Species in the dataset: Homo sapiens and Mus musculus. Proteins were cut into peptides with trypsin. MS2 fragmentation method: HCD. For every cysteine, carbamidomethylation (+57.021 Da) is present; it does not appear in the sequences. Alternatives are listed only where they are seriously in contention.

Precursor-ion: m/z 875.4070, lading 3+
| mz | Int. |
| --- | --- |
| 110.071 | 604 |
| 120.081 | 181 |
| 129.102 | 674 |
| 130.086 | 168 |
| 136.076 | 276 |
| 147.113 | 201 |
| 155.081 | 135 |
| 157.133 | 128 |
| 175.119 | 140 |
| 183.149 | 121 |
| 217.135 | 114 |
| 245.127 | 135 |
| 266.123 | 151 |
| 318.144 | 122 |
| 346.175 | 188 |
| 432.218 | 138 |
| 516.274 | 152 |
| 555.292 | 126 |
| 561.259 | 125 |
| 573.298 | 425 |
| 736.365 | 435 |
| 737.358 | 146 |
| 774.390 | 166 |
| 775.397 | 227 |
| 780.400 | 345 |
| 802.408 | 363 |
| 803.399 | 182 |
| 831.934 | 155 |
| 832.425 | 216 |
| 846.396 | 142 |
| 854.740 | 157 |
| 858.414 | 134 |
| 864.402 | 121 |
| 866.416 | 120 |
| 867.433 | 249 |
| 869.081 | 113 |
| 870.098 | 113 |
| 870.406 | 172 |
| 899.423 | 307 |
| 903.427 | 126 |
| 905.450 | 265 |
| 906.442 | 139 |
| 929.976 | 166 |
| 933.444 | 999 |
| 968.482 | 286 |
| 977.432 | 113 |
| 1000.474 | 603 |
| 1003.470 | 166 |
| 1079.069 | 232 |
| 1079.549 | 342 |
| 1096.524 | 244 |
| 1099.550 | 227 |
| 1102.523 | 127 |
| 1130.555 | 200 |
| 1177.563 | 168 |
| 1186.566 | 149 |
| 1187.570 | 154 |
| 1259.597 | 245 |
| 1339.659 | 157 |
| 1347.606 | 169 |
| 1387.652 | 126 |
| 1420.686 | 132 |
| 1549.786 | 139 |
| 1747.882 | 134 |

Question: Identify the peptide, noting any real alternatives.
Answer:
1. TTRSDIQMPFTCSVTYYGPSGQK: 0.99

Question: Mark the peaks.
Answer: 147.113 y1; 516.274 y5; 573.298 y6; 736.365 y7; 899.423 y8; 1000.474 y9; 1099.550 y10; 1186.566 y11; 846.396 y15^2+; 561.259 b5; 802.408 b7; 933.444 b8; 1177.563 b10; 129.102 y1-H2O; 130.086 y1-NH3; 555.292 y6-H2O; 905.450 a8; 318.144 internal YGP; 346.175 internal PFT; 120.081 immonium F; 136.076 immonium Y; 1187.570 y11 isotope

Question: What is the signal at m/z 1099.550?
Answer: The m/z 1099.550 peak is y10, meaning the last 10 residues (VTYYGPSGQK), charge 1+.